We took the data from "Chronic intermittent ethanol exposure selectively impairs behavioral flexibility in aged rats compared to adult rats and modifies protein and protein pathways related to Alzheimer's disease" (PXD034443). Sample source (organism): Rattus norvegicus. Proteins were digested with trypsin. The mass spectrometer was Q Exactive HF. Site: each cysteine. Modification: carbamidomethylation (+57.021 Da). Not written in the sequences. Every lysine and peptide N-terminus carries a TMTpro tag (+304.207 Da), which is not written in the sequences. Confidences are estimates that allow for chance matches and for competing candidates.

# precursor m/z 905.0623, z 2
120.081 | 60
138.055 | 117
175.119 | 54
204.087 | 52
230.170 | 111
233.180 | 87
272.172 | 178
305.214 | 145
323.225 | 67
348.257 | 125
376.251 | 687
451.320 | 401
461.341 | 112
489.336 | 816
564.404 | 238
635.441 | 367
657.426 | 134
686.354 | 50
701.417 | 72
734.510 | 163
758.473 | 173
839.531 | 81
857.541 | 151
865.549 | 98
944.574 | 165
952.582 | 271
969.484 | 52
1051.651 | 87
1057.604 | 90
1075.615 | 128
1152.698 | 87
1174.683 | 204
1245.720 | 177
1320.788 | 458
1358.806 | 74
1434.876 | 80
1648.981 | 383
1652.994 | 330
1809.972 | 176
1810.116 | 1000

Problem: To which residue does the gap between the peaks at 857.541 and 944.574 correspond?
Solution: The step is 87.033; serine (S) has residue mass 87.032 and matches it.

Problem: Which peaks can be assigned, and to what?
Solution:
* 489.336 = b2
* 376.251 = b1
* 1320.788 = y10
* 451.320 = y1
* 635.441 = y3
* 952.582 = y6
* 564.404 = y2
* 1174.683 = b9
* 1245.720 = b10
* 758.473 = b5
* 944.574 = b7
* 734.510 = y4
* 857.541 = b6
* 305.214 = tag ion
* 657.426 = b4
* 1075.615 = b8
* 348.257 = a1
* 461.341 = a2
* 865.549 = y5
* 1057.604 = b8-H2O
* 1152.698 = y8
* 1051.651 = y7
* 839.531 = b6-H2O
* 1358.806 = b11

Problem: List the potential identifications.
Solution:
1. ALPATVSMVALK [high]

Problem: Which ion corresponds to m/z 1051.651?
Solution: The peak at m/z 1051.651 is y7: the last 7 residues (VSMVALK), charge 1+.